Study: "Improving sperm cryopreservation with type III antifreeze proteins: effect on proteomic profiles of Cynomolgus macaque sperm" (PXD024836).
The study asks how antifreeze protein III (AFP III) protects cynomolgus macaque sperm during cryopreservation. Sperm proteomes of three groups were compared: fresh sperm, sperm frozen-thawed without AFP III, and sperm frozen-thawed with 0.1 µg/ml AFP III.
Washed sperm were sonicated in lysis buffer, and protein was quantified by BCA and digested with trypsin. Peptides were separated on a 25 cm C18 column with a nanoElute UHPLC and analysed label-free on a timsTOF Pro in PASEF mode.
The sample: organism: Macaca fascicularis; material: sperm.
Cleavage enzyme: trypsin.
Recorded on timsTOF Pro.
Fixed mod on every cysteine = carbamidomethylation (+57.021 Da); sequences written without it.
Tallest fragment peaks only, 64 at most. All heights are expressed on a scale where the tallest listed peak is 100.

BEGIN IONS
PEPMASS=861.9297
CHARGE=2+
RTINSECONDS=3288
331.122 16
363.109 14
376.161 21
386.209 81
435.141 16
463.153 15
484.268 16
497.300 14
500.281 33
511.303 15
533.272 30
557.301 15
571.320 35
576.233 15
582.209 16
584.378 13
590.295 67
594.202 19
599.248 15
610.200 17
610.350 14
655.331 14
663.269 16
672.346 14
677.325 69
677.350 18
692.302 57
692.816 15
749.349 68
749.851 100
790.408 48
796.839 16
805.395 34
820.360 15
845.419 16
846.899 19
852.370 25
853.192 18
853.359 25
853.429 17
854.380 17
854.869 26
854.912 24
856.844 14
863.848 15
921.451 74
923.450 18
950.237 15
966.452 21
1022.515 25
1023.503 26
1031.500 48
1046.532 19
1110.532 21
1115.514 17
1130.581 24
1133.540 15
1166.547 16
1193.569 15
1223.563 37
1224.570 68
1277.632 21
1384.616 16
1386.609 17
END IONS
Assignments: 386.209 (y3), 533.272 (y4), 590.295 (y5), 677.325 (y6), 790.408 (y7), 921.451 (y8), 1166.547 (y11), 1223.563 (y12), 692.302 (y13++), 805.395 (y15++), 500.281 (b4), 557.301 (b5), 1046.532 (b10), 1133.540 (b11)
Match: ILLCGGSTMLSGFPNR
Probability correct: 99%
Elemental formula: C74H123N21O22S2
Intensity explained: 35%
Bonds covered: 10 of 15
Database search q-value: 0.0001
Precursor neutral mass: 1721.845 Da
Specificity: one end was not made by the enzyme
Order taken from the database: G6-T8, P14-R16